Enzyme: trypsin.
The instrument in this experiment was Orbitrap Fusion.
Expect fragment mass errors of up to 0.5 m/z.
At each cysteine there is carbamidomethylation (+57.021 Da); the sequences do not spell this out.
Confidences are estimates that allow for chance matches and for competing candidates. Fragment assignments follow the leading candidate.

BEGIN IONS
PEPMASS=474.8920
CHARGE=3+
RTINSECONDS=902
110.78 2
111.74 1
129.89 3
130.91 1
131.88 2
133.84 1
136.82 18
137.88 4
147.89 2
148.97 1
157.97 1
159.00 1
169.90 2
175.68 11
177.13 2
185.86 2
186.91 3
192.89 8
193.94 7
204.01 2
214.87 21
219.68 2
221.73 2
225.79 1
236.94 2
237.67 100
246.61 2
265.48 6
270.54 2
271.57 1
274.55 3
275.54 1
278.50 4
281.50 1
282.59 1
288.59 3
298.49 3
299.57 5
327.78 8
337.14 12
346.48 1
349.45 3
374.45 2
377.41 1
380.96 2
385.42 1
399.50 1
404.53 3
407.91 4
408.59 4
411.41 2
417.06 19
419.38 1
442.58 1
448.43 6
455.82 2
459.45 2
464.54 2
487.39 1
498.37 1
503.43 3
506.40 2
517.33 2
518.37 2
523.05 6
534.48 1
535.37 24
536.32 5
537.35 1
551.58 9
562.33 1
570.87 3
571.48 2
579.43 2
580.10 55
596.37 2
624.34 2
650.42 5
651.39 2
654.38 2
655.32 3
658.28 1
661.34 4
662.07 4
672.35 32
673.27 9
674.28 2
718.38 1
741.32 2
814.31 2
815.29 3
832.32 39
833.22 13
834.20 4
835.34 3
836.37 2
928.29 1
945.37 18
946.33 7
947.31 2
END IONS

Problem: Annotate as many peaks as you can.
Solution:
580.10  y10++
832.32  y6
672.35  y5
535.37  y4
417.06  y6++
945.37  y7
833.22  y6 isotope
337.14  y5++
673.27  y5 isotope
551.58  y9++
946.33  y7 isotope
448.43  y3
523.05  y8++
536.32  y4 isotope
661.34  y11++
655.32  y5-NH3

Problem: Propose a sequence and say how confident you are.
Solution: TYGGVLCHSCLR - 99%

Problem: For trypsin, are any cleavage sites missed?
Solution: No missed cleavages.